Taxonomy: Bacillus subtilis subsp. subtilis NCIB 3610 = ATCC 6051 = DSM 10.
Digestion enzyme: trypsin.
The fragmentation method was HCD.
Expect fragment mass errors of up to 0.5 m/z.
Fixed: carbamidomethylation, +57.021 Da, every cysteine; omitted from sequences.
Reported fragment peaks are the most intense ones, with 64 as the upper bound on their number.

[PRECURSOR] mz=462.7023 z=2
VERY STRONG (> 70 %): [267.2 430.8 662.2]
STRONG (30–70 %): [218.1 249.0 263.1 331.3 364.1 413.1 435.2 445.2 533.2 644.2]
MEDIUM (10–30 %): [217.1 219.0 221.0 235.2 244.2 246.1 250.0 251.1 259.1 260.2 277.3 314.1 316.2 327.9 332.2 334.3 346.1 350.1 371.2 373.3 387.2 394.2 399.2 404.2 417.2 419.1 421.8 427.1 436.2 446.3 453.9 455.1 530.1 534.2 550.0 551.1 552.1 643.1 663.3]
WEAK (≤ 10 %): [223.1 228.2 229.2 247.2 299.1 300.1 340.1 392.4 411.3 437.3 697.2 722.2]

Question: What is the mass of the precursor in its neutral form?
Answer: Multiplying (m/z − 1.00728) by 2 gives a neutral mass of 923.390 Da.

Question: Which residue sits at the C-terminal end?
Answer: Lysine, i.e. K.

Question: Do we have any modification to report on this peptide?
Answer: Yes: oxidation on M2.

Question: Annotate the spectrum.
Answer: {"218.1": "y2 +AK", "331.3": "y3 +I", "446.3": "y4 +D", "533.2": "y5 +S", "267.2": "y5++", "662.2": "y6 +E", "263.1": "b2 +DM[Oxidation]", "364.1": "a3", "453.9": "prec-H2O++", "534.2": "y5 iso1", "663.3": "y6 iso1"}

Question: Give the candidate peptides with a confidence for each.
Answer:
1) DM[Oxidation]ESDIAK: 0.95

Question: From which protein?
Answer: Protein LiaH (liaH, O32201), residues 34 to 41.

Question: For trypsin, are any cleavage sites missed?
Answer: No missed cleavages.

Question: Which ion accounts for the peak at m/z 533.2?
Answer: Ion: y5. m/z: 533.2. Corresponds to the last 5 residues (SDIAK), charge 1+.

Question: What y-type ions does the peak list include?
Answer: y2, y3, y4, y5 and y6.